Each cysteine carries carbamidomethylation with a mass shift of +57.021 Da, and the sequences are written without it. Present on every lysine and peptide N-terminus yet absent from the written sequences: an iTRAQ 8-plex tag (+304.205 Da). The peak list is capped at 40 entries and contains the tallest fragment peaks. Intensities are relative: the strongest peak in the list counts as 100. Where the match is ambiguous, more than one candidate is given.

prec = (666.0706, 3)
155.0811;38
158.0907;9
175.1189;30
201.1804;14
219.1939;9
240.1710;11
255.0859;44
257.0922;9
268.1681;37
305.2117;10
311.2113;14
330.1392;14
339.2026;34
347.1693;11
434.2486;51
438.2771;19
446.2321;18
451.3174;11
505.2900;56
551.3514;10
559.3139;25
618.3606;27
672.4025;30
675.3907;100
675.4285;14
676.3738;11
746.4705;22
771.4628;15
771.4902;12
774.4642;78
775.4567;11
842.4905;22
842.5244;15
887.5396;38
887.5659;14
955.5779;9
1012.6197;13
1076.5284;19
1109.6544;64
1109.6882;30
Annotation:
* 155.0811 = internal PG
* 158.0907 = y1-NH3
* 175.1189 = y1
* 305.2117 = tag ion
* 330.1392 = y3-NH3
* 339.2026 = internal PGLA
* 347.1693 = y3
* 434.2486 = b1
* 446.2321 = y4
* 505.2900 = b2
* 551.3514 = internal PGLAVI
* 559.3139 = y5
* 618.3606 = b3
* 672.4025 = y6
* 675.3907 = b4
* 746.4705 = y15 2+
* 771.4628 = y7
* 774.4642 = b5
* 842.5244 = y8
* 887.5396 = b6
* 955.5779 = y9
* 1012.6197 = y10
* 1109.6544 = y11
Sequence: EAIGVIPGLAVILVGDR (0.99)
Precursor mass error: -6.8 ppm
Explained intensity: 70%
Bonds covered: 15 of 16
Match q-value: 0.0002
Observed mass: 1995.190 Da
Stretches of unproven order: G15-D16

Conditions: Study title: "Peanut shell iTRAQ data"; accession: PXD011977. The specimen is from Arachis hypogaea. Conditions of this sample: run type: fraction series; material: shell; extract: high-pH reversed-phase peptide fraction; itraq channels: mixed treatment conditions. Digestion was done with trypsin. The mass spectrometer was TripleTOF 5600.